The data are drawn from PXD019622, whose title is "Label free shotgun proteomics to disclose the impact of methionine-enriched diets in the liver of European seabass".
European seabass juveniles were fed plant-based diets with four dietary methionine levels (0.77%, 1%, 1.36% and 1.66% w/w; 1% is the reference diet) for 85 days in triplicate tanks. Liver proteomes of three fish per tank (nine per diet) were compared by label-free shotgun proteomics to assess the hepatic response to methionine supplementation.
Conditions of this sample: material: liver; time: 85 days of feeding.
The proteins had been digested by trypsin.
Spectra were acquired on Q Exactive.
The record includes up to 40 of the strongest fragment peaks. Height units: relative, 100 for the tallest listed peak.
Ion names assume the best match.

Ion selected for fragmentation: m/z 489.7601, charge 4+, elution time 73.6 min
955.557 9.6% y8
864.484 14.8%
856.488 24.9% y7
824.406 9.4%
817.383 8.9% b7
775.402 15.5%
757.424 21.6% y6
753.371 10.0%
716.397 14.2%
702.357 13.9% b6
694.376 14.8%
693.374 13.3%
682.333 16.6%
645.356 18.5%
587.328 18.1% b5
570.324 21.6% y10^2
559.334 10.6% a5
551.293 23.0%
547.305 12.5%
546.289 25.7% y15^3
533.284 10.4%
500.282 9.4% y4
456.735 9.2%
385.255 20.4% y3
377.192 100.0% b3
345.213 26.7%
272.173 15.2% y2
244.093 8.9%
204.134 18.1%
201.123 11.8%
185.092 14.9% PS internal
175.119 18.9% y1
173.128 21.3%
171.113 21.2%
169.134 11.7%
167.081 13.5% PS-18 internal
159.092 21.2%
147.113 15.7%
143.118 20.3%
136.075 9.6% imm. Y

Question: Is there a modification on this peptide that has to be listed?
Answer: Modifications to report: none.

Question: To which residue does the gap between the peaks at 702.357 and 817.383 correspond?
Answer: Gap 115.026: aspartate (D), residue mass 115.027.

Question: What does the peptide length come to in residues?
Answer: Length: 17 residues.

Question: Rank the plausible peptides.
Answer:
  RYGPLDDPSVVEKDLPR (prob. 99%)

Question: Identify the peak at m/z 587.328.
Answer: Assignment for m/z 587.328: b5, i.e. the first 5 residues (RYGPL), charge 1+.

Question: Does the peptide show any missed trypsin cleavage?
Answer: n = 2; after R1 and K13.

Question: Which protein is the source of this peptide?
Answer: Glutathione peroxidase (A0A8J9RWX6), residues 173 to 189.

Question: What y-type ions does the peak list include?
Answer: y1, y2, y3, y4, y6, y7, y8, y10 and y15.